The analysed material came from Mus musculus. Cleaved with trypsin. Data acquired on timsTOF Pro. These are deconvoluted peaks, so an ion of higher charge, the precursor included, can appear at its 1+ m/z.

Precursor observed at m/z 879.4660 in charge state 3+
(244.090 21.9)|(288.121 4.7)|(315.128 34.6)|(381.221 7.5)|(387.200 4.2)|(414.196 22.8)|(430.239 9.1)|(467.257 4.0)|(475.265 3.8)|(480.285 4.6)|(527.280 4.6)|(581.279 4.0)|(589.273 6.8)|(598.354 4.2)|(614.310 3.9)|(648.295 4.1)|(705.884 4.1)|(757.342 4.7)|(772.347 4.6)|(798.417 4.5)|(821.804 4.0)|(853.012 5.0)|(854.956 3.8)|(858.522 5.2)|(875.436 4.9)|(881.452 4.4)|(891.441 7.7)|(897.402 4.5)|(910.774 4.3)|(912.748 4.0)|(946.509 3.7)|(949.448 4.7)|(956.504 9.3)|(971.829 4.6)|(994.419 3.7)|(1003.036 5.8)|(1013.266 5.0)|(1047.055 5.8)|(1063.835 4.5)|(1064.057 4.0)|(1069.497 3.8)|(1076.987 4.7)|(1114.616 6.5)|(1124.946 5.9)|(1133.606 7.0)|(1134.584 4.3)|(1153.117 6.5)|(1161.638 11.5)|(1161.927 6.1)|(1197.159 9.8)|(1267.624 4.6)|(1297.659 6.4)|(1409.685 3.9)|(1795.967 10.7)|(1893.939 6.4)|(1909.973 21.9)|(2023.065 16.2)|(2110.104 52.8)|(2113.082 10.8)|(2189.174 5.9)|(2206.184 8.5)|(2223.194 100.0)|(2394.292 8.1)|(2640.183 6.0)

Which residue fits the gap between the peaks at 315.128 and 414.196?
The separation is 99.068, consistent with valine (V) at residue mass 99.068.

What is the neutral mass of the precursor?
From (m/z − 1.00728) × 3 we get 2635.376 Da.

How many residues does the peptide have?
Its length is 23 residues.

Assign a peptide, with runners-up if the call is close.
NEAVISINSLGQLYFEHLQVPHK, 0.99

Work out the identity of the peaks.
381.221 y3, 480.285 y4, 1134.584 y9, 1297.659 y10, 705.884 y11++, 798.417 y13++, 854.956 y14++, 1795.967 y15, 1909.973 y16, 2023.065 y17, 2110.104 y18, 2223.194 y19, 1161.638 y20++, 1197.159 y21++, 244.090 b2, 315.128 b3, 414.196 b4, 527.280 b5, 614.310 b6, 946.509 y16-H2O++, 1003.036 y17-H2O++, 1047.055 y18-NH3++, 2206.184 y19-NH3, 1153.117 y20-NH3++

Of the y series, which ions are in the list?
y3, y4, y9, y10, y11, y13, y14, y15, y16, y17, y18, y19, y20 and y21.

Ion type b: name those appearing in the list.
b2, b3, b4, b5 and b6.

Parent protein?
Neutral alpha-glucosidase C (Ganc, Q8BVW0), residues 131 to 153.

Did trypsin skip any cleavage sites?
No site was missed.